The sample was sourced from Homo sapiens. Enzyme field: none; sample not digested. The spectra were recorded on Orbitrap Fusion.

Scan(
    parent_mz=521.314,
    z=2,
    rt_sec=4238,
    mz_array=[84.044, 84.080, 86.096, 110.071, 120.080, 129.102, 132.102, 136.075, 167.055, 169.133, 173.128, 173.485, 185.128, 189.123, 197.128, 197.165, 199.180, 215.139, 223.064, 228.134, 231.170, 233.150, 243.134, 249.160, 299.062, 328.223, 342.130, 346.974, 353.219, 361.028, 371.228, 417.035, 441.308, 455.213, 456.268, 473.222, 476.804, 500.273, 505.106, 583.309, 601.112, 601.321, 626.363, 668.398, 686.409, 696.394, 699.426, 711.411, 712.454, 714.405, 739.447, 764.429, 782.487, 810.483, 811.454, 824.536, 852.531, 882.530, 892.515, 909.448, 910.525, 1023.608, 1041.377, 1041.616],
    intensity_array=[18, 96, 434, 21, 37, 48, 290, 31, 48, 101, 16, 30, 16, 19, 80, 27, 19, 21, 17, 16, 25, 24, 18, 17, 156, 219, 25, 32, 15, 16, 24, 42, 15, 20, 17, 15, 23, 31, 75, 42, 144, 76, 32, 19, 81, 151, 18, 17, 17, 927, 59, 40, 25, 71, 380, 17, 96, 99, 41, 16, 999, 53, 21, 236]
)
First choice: KLEETLPVI, probability 99%
Modified residues: none; Elemental formula: C48H84N10O15; Calculated mass: 1040.6118 Da; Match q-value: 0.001; Protein: ATPase GET3 (GET3, O43681); Location: 221-229; Species: Homo sapiens; Residues whose order the peaks leave open: K1-E3
Explained peaks: y1 at 132.102, y2 at 231.170, y3 at 328.223, y4 at 441.308, b3 at 371.228, b4 at 500.273, b5 at 601.321, b6 at 714.405, b7 at 811.454, b8 at 910.525, b3-H2O at 353.219, b5-H2O at 583.309, b6-H2O at 696.394, b8-H2O at 892.515, a6 at 686.409, a8 at 882.530, p at 1041.616, int(PV-CO) at 169.133, int(PV) at 197.128, int(TL) at 215.139, int(LE) at 243.134, int(LEET) at 473.222, imm(E-H2O) at 84.044, imm(K-NH3) at 84.080, imm(L/I) at 86.096